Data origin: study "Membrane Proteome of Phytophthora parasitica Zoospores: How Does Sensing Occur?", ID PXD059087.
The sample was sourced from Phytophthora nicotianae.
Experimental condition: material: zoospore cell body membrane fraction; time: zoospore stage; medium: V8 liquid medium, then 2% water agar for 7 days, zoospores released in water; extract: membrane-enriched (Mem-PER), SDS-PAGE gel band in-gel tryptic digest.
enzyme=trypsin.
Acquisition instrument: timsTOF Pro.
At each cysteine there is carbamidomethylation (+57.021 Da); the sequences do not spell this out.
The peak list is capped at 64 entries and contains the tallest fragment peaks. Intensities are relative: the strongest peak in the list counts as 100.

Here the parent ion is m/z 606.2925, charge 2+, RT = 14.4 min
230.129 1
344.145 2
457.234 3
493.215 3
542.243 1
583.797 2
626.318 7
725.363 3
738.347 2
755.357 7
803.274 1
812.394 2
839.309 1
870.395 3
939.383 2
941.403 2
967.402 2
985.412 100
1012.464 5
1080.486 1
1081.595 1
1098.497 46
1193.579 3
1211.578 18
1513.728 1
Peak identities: 626.318 -> y(6)+, 755.357 -> y(7)+, 870.395 -> y(8)+, 985.412 -> y(9)+, 493.215 -> y(9)++, 1098.497 -> y(10)+, 457.234 -> b(4)+, 738.347 -> y(7)-NH3+, 967.402 -> y(9)-H2O+, 1080.486 -> y(10)-H2O+, 1211.578 -> prec+, 344.145 -> internal LN[+0.9840]D
Proposed sequence: ILN[+0.9840]DEGGYTTK, 99%
Mods: deamidation on N3; Elemental formula: C52H82N12O21; Backbone bonds with an ion: 5 of 10; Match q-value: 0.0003; Measured neutral mass: 1210.570 Da; Order not shown by the fragments: G6-K11